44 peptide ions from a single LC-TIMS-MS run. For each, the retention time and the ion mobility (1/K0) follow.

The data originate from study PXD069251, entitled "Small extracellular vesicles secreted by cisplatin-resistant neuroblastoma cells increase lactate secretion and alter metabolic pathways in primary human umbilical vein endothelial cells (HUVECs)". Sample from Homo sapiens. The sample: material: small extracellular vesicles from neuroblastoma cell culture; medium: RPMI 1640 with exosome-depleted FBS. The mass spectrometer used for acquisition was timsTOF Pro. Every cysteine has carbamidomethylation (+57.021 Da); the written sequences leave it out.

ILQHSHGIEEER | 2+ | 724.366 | 9.7 min | 1.012
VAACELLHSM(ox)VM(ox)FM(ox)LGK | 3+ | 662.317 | 36.9 min | 0.887
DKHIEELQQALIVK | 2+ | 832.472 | 29.8 min | 1.126
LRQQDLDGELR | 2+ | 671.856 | 17.9 min | 0.980
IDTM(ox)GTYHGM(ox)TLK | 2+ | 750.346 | 13.9 min | 1.033
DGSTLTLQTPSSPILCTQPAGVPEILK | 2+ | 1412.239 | 50.6 min | 1.386
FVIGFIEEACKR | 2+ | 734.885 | 36.5 min | 1.055
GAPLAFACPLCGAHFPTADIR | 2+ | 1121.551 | 43.5 min | 1.288
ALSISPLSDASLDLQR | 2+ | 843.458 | 42.9 min | 1.100
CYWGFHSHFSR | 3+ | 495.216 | 21.3 min | 0.792
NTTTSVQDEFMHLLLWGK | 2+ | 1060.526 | 56.2 min | 1.231
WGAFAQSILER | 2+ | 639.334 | 40.0 min | 0.938
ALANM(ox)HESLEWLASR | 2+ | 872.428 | 31.0 min | 1.100
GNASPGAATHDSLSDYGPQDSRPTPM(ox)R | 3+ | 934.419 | 17.7 min | 1.055
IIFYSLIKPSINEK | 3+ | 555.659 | 39.6 min | 0.879
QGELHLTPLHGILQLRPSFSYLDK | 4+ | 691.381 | 44.0 min | 0.934
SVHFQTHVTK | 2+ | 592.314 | 10.0 min | 0.921
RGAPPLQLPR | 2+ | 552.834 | 20.3 min | 0.867
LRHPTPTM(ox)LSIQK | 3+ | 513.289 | 15.4 min | 0.823
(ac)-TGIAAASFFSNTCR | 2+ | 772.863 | 46.8 min | 1.094
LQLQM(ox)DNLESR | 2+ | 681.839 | 21.7 min | 0.979
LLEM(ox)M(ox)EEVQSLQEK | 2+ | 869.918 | 25.1 min | 1.076
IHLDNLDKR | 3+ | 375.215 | 13.0 min | 0.721
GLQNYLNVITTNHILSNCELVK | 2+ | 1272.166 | 47.7 min | 1.378
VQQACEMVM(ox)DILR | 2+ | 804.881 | 40.1 min | 1.058
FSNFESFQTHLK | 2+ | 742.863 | 28.3 min | 1.034
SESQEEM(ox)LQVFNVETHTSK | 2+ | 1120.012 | 28.1 min | 1.247
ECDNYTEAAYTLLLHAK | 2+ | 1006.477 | 43.0 min | 1.190
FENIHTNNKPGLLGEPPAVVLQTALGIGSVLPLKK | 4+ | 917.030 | 54.9 min | 1.141
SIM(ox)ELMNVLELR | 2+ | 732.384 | 52.1 min | 1.011
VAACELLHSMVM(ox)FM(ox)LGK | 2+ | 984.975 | 46.8 min | 1.219
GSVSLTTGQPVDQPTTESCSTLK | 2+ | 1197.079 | 26.4 min | 1.222
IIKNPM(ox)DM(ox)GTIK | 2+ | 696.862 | 12.2 min | 0.994
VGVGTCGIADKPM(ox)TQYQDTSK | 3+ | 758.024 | 18.8 min | 0.913
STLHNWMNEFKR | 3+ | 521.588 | 25.3 min | 0.793
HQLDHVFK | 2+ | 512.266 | 11.3 min | 0.861
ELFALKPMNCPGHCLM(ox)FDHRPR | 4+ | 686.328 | 29.0 min | 0.926
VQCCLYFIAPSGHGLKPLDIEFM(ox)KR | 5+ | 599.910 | 40.5 min | 0.887
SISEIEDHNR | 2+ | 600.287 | 11.3 min | 0.915
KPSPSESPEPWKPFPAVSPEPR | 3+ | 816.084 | 29.2 min | 0.926
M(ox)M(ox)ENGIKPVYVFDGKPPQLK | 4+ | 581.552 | 30.9 min | 0.919
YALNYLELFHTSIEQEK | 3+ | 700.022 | 46.4 min | 0.929
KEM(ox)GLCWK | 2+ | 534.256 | 14.0 min | 0.845
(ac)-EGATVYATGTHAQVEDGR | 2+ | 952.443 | 18.8 min | 1.181